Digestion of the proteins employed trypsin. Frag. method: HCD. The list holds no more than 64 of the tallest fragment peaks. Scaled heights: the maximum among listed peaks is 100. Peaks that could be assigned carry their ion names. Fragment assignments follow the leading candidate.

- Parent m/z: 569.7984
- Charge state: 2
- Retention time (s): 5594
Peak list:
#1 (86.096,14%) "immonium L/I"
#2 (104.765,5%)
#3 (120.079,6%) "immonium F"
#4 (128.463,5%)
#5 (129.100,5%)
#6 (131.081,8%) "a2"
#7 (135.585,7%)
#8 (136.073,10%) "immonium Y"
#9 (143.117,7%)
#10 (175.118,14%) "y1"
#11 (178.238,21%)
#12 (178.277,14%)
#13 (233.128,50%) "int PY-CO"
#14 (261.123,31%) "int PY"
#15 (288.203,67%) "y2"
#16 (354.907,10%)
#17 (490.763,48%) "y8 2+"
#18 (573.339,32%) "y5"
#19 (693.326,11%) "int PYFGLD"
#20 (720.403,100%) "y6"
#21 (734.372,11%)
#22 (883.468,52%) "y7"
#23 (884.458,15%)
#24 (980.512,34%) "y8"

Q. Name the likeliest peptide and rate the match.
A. GTPYFGLDIR
P(correct): 99%
Lower-ranked matches: none